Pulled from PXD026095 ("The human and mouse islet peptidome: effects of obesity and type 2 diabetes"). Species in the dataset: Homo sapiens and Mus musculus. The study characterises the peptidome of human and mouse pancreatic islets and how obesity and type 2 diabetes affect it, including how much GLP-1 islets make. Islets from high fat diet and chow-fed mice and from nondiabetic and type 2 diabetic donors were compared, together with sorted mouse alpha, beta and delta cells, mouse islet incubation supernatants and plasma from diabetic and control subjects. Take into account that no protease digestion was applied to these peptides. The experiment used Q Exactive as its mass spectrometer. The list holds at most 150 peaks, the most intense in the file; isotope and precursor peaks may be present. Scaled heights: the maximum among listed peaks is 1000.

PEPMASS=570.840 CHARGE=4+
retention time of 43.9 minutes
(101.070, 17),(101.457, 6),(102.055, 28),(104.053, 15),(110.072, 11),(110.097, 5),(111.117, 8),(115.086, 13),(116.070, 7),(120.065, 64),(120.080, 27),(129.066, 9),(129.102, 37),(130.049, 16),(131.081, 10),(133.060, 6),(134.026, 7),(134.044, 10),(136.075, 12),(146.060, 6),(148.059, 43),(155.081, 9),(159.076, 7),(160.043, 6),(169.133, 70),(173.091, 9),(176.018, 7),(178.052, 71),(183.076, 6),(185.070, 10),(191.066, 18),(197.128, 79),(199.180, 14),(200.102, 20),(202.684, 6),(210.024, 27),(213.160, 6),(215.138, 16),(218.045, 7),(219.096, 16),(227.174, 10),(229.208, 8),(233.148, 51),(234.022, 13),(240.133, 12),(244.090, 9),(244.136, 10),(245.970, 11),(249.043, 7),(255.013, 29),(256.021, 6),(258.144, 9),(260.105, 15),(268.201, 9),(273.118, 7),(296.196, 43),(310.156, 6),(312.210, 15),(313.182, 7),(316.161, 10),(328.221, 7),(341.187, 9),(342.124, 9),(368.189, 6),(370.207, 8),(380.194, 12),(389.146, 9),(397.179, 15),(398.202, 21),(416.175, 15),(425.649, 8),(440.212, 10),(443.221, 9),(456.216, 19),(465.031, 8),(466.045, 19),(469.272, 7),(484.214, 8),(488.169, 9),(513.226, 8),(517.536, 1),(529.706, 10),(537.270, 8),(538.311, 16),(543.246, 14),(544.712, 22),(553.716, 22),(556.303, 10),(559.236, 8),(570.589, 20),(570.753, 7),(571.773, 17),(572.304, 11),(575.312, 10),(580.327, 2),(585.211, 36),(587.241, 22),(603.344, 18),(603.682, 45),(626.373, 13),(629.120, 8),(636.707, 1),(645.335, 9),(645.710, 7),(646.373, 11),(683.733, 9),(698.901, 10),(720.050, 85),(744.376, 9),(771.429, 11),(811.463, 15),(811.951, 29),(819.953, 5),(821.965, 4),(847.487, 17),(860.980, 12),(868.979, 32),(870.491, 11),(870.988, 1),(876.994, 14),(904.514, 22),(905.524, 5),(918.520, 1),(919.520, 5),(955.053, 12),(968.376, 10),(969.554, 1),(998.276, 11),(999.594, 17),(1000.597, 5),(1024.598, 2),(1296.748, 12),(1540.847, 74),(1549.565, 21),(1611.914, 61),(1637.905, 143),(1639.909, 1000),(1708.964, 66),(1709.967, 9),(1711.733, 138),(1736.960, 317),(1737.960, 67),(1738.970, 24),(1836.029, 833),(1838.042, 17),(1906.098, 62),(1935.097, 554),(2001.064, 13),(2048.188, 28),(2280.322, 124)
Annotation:
y1 +T: 120.065
y2 +I: 233.148
b2 +MQ: 260.105
b3 +E: 389.146
b5 +KK: 645.335
b8 +KLI: 999.594
b12++: 698.901
b14 +SG: 1540.847
b15 +V: 1639.909
b16 +P: 1736.960
b16++: 868.979
b17 +V: 1836.029
b17++: 918.520
b18 +V: 1935.097
b18+++: 645.710
b19 +L: 2048.188
b19++: 1024.598
y1-H2O: 102.055
y2-H2O: 215.138
y3-H2O: 328.221
b15-NH3++: 811.951
a15: 1611.914
a16: 1708.964
parent: 2280.322
internal PG: 155.081
internal VP-CO: 169.133
internal VP: 197.128
internal LI-CO: 199.180
internal VL: 213.160
internal LI: 227.174
internal EK-H2O: 240.133
internal EK: 258.144
internal VPV: 296.196
internal KDPG: 398.202
imm. Q: 101.070
imm. M: 104.053
b8 isotope: 1000.597
a16 isotope: 1709.967
b16 isotope: 1737.960
b16 2nd isotope: 1738.970
Ranked matches:
1. MQEKKKLIKDPGSGVPVVLIT - 99%
Modified residues: none
Explained intensity: 68%
Backbone bonds with an ion: 12 of 20
Order not shown by the fragments: M1-Q2, K6-I8, K9-G12, S13-G14